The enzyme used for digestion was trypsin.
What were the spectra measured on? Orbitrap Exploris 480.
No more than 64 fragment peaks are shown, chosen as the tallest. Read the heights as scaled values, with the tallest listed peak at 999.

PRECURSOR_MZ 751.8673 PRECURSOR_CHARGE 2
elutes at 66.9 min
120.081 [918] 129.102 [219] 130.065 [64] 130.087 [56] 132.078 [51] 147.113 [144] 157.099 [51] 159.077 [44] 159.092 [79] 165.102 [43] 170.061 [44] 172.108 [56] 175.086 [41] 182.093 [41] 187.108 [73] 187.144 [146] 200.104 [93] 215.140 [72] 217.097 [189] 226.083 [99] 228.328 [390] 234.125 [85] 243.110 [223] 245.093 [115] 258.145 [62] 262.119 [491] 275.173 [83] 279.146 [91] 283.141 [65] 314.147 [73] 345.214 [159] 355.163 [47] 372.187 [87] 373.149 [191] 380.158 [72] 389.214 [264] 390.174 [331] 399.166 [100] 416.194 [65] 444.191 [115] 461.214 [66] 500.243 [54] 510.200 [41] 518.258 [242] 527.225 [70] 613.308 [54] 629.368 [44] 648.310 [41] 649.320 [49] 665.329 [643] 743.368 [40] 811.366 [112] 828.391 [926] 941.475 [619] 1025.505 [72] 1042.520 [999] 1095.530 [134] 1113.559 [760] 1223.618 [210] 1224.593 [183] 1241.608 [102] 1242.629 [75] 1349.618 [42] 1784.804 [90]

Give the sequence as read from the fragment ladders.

With m/z 751.8673 and charge 2+, the precursor has a neutral mass of 1501.720 Da.

y ladder from the C-terminus, baseline water + proton = 19.018:
y1 147.113: +128.095 = K
y2 275.173: +128.060 = Q
y3 389.214: +114.041 = N
y4 518.258: +129.044 = E
y5 665.329: +147.071 = F
y6 828.391: +163.062 = Y
y7 941.475: +113.084 = L/I
y8 1042.520: +101.045 = T
y9 1113.559: +71.039 = A
y10 1241.608: +128.049 = Q
Step from the last y ion to MH+: 261.12 = perhaps F + N (order unknown)

b series from the N-terminal end, starting value H+ (1.007):
b2 262.119: +261.112 = perhaps F + N (order unknown)
b3 390.174: +128.055 = Q
b4 461.214: +71.040 = A

From these steps alone: [261.112]QATLYFENQK. L = Leu or Ile.

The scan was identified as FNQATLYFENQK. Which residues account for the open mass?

The gap of 261.112 is FN, calculated 261.111.
The whole peptide comes to 1501.720 Da, against 1501.720 measured.

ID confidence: 99%
Ions assigned:
| m/z | ion |
|---|---|
| 147.113 | y1+ |
| 275.173 | y2+ |
| 389.214 | y3+ |
| 518.258 | y4+ |
| 665.329 | y5+ |
| 828.391 | y6+ |
| 941.475 | y7+ |
| 1042.520 | y8+ |
| 1113.559 | y9+ |
| 1241.608 | y10+ |
| 262.119 | b2+ |
| 390.174 | b3+ |
| 461.214 | b4+ |
| 129.102 | y1-H2O+ |
| 130.087 | y1-NH3+ |
| 258.145 | y2-NH3+ |
| 372.187 | y3-NH3+ |
| 500.243 | y4-H2O+ |
| 811.366 | y6-NH3+ |
| 1223.618 | y10-H2O+ |
| 1224.593 | y10-NH3+ |
| 245.093 | b2-NH3+ |
| 373.149 | b3-NH3+ |
| 444.191 | b4-NH3+ |
| 234.125 | a2+ |
| 172.108 | internal-QA-CO |
| 187.144 | internal-TL-CO |
| 200.104 | internal-QA |
| 215.140 | internal-TL |
| 243.110 | internal-NQ |
| 314.147 | internal-NQA |
| 120.081 | F immonium |